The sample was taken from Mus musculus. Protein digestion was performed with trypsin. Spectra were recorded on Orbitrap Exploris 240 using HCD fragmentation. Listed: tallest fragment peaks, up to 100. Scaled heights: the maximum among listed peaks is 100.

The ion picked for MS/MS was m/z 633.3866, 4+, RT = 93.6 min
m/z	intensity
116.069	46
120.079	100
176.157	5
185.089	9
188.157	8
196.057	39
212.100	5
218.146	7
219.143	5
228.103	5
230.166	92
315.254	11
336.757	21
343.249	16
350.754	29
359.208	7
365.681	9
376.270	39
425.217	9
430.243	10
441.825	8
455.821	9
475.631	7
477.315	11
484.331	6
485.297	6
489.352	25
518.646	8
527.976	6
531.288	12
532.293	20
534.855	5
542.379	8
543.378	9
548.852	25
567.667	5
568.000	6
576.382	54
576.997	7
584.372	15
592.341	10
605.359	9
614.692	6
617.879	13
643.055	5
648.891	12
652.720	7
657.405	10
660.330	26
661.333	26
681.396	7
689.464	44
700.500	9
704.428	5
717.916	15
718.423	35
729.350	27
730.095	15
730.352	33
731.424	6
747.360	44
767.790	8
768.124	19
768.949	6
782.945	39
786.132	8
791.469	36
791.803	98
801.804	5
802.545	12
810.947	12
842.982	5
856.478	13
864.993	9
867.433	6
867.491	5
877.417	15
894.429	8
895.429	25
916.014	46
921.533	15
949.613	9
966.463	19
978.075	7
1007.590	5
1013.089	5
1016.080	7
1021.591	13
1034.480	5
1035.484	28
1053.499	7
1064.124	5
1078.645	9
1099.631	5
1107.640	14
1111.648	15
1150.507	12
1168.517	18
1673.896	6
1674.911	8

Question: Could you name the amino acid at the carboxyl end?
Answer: That is lysine (K).

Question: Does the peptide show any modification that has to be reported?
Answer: Yes. What should be reported: a TMT 6/10/11-plex tag on the N-terminus, a TMT 6/10/11-plex tag on K2 and a TMT 6/10/11-plex tag on K16.

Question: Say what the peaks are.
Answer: 376.27 y_1; 489.35 y_2; 576.38 y_3; 689.46 y_4; 802.55 y_5; 949.61 y_6; 1078.65 y_7; 617.88 y_8(2+); 717.92 y_10(2+); 810.95 y_12(2+); 867.49 y_13(2+); 916.01 y_14(2+); 730.10 y_15(3+); 343.25 b_1; 700.50 b_2; 350.75 b_2(2+); 455.82 b_4(2+); 484.33 b_5(2+); 548.85 b_6(2+); 584.37 b_7(2+); 648.89 b_8(2+); 527.98 b_10(3+); 864.99 b_11(2+); 577.00 b_11(3+); 921.53 b_12(2+); 614.69 b_12(3+); 978.08 b_13(2+); 1021.59 b_14(2+); 681.40 b_14(3+); 718.42 b_9-NH3(2+); 782.95 b_10-NH3(2+); 856.48 b_11-NH3(2+); 315.25 a_1; 120.08 imm F; 230.17 intact tag

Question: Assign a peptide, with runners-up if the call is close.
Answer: [TMT6plex]-LK[TMT6plex]PLGEAEREFILSLK[TMT6plex]
Certainty: almost certain, 99%
Close rivals: none

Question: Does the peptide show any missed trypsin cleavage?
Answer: The number of missed sites is 1: after R9.